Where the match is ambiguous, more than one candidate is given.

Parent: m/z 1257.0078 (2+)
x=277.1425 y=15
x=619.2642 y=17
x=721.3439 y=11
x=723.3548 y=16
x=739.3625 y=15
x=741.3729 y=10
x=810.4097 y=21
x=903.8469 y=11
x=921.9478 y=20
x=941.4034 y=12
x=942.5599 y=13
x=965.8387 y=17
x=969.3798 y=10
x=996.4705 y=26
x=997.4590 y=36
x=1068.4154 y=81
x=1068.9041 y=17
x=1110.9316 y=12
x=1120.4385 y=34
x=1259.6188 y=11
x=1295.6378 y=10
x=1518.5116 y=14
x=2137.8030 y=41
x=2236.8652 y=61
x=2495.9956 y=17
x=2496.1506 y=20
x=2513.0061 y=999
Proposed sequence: LYTPYTAGEPC[Carbamidomethyl]ASC[Carbamidomethyl]PDHC[Carbamidomethyl]EDGL (low, 60%)
Ion assignments:
x=277.1425 y=15 (?)
x=619.2642 y=17 (?)
x=721.3439 y=11 (b6-H2O)
x=723.3548 y=16 (?)
x=739.3625 y=15 (b6)
x=741.3729 y=10 (?)
x=810.4097 y=21 (b7)
x=903.8469 y=11 (?)
x=921.9478 y=20 (?)
x=941.4034 y=12 (?)
x=942.5599 y=13 (?)
x=965.8387 y=17 (?)
x=969.3798 y=10 (?)
x=996.4705 y=26 (b9)
x=997.4590 y=36 (?)
x=1068.4154 y=81 (y19++)
x=1068.9041 y=17 (?)
x=1110.9316 y=12 (?)
x=1120.4385 y=34 (?)
x=1259.6188 y=11 (?)
x=1295.6378 y=10 (?)
x=1518.5116 y=14 (?)
x=2137.8030 y=41 (?)
x=2236.8652 y=61 (y20)
x=2495.9956 y=17 (?)
x=2496.1506 y=20 (?)
x=2513.0061 y=999 (precursor)

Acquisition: The sample was taken from Mus musculus. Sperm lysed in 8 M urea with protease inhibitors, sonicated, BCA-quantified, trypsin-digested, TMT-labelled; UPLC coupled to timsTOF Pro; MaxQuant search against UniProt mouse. The sample: material: sperm from caudal epididymis; time: 8 weeks old; multiplexed genotypes: Tmem232 knockout and wild type. Digested with trypsin. Data were collected on timsTOF Pro. Multiply charged fragments may be listed at their singly charged m/z, since the data were charge-deconvoluted.